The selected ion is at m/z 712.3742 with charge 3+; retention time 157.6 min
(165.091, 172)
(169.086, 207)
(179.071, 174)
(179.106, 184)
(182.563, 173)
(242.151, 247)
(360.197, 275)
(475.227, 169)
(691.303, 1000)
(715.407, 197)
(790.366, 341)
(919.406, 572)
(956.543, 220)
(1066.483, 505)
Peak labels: 360.197 y3 +GQR; 475.227 y4 +D; 691.303 y6 +SE; 790.366 y7 +V; 919.406 y8 +E; 1066.483 y9 +F; 242.151 b2 +LQ; 956.543 b8
Plausible peptides:
#1 LQYVPIIELFEVSEDGQR (confidence 0.90)
Molecular formula: C97H151N23O31 | Calculated monoisotopic mass: 2134.0946 Da | Backbone bonds with an ion: 8 of 17 | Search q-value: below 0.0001 | From protein: Uncharacterized protein (CHLRE_17g742100v5, A0A2K3CRU0) | Location: 83-100 | Measured neutral mass: 2134.101 Da | Stretches of unproven order: L1-Q2, Y3-E8, S13-E14, G16-R18

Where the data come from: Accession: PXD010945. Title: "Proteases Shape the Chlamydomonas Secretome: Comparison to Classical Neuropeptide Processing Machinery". Taxon: Chlamydomonas reinhardtii. The sample: material: soluble secretome of mating gametes; extract: SDS-PAGE gel slice, tryptic digest. Enzyme: trypsin. Source instrument: Orbitrap Fusion.